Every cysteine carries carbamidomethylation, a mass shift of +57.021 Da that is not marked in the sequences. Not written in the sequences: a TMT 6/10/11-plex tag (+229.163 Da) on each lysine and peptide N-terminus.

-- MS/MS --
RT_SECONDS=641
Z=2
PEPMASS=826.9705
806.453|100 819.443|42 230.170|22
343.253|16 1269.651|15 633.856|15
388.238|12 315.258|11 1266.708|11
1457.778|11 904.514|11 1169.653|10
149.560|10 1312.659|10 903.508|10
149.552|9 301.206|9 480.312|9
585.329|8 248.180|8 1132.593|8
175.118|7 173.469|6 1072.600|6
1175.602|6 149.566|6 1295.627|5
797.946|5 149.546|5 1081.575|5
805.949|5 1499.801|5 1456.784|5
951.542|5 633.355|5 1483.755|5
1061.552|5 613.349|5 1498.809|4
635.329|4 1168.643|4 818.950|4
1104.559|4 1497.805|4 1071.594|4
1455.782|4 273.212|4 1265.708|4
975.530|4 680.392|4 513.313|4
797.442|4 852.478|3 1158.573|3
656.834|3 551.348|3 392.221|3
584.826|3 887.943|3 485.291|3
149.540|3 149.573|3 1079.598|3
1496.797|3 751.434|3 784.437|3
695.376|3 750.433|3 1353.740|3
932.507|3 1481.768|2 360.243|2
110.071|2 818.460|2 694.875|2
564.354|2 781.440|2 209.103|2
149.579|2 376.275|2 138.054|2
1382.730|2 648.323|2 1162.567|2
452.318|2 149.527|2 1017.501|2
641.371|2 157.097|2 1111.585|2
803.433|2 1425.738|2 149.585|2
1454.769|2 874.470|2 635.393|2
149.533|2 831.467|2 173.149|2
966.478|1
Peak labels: 376.28 is y1, 564.35 is y3, 635.39 is y4, 806.45 is y6, 903.51 is y7, 1071.59 is y9, 1168.64 is y10, 584.83 is y10²⁺, 1265.71 is y11, 633.36 is y11²⁺, 301.21 is b1, 388.24 is b2, 485.29 is b3, 750.43 is b6, 904.51 is b8, 273.21 is a1, 360.24 is a2, 818.46 is parent-NH3²⁺, 230.17 is whole tag
Interpretation: ASPPPAPGNASTK
Chance of being right: 0.99
Modified residues: only the fixed ones
Molecular formula: C67[13C]8H123N17[15N]2O22
Theoretical neutral mass: 1651.9299 Da
Explained intensity: 33%
Backbone bonds with an ion: 10 of 12
Protein match: Dolichyl-phosphate-mannose--protein mannosyltransferase (CTHT_0011540, G0S0X1)
Observed mass: 1651.926 Da

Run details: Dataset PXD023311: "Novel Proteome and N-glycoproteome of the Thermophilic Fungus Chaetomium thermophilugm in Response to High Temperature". Taxon: Thermochaetoides thermophila. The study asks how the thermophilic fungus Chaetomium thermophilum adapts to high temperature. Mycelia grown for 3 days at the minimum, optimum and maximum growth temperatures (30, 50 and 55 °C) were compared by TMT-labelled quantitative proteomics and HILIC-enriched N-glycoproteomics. The sample: strain: CGMCC 3.17990; material: mycelium; medium: CCM medium; time: 3 days growth; temperature: 30, 50 and 55 °C mixed in one TMT set; fraction: 9. Proteolysis was carried out with trypsin. Run on Q Exactive Plus, fragmented with HCD.